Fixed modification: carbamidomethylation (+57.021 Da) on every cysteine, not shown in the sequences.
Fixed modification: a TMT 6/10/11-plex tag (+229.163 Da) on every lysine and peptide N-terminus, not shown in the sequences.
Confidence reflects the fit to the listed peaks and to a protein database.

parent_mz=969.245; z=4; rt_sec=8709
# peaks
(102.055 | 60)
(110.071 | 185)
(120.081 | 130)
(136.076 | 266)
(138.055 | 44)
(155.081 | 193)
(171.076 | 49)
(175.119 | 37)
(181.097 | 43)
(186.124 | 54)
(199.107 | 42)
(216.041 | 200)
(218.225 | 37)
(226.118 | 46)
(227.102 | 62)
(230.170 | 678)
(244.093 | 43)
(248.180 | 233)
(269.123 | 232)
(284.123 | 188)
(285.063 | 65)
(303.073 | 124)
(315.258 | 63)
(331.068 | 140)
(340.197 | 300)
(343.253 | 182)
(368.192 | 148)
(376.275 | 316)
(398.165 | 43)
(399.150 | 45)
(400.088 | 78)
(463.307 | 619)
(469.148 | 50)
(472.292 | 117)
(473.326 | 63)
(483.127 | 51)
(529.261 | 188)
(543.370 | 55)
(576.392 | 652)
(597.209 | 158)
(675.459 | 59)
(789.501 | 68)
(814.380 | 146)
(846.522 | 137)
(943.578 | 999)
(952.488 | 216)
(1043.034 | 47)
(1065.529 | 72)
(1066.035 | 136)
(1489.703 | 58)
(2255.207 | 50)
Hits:
* ISLNDDEEEKGTNPEGLSY(+79.97)STLPGNVISK (fair, 80%)
Ion assignments: 376.275 y1, 463.307 y2, 576.392 y3, 675.459 y4, 789.501 y5, 846.522 y6, 943.578 y7, 472.292 y7++, 1043.034 y17++, 343.253 b1, 543.370 b3, 952.488 b13++, 1065.529 b15++, 315.258 a1, 155.081 int PG, 199.107 int PE-CO, 227.102 int PE, 269.123 int PGN, 284.123 int PEG, 303.073 int SY(+79.97)-CO, 331.068 int SY(+79.97), 368.192 int PGNV, 398.165 int NPEG, 102.055 imm E, 136.076 imm Y, 216.041 imm Y(ph), 230.170 cleaved tag, 1066.035 b15++ iso1

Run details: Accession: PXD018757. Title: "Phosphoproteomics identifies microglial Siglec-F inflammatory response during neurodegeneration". The sample analysed here came from Mus musculus. Recorded for this sample: method: TMT labelled, phosphopeptide enrichment, LC-MS/MS; extract: phosphotyrosine enrichment. Proteolytic enzyme: trypsin. Fragmentation = HCD.